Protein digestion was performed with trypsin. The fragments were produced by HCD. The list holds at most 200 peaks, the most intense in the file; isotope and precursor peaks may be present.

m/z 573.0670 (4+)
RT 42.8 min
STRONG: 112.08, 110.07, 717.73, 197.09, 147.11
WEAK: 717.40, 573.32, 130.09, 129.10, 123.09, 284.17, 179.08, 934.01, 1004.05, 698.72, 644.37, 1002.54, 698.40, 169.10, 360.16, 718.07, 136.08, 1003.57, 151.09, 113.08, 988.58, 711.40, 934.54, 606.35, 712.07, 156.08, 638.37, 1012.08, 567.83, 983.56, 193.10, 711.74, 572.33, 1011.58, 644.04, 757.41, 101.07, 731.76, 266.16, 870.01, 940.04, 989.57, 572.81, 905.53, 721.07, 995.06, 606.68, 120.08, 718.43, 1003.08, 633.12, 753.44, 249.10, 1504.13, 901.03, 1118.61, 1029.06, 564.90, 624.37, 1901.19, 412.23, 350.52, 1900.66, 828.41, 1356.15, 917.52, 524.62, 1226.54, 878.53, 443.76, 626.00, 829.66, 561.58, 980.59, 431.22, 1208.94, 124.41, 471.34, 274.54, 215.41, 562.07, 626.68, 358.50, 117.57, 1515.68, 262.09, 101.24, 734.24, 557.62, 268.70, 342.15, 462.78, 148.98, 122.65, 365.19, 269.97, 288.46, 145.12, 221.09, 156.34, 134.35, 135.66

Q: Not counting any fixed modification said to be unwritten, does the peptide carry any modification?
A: Yes. Modification(s): acetylation on the N-terminus.

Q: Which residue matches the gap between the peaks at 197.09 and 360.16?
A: The two peaks differ by 163.07; this matches tyrosine (Y), residue mass 163.06.

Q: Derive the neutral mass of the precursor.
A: Result 2288.239 Da; calc: (m/z − 1.00728) × 4.

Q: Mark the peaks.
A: y1 (147.11) | y2 (284.17) | y3 (412.23) | y6 (753.44) | y9++ (567.83) | y10++ (624.37) | y15+++ (606.35) | y16+++ (644.04) | y17+++ (698.40) | y18+++ (717.40) | b2 (197.09) | b3 (360.16) | b16+++ (626.68) | y1-H2O (129.10) | y1-NH3 (130.09) | y2-H2O (266.16) | b2-H2O (179.08) | b3-H2O (342.15) | a1 (112.08) | a2 (169.10) | internal-GY-CO (193.10) | internal-GY (221.09) | imm(Q) (101.07) | imm(H) (110.07) | imm(Y) (136.08) | a1 M+1 (113.08) | y15+++ M+1 (606.68) | y16+++ M+1 (644.37) | y18+++ M+1 (717.73) | y18+++ M+2 (718.07)

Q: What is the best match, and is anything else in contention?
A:
#1 [Acetyl]-PGYLANDRLLPQRVLEQHK, high, 99%

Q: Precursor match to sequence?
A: The computed m/z is 573.0670; the error is therefore 0.0 ppm.

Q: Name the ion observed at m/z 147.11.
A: The ion y1 gives the peak at m/z 147.11; it corresponds to the last residue (K), charge 1+.

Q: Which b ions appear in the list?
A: b2, b3 and b16.

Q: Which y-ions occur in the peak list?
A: y1, y2, y3, y6, y9, y10, y15, y16, y17 and y18.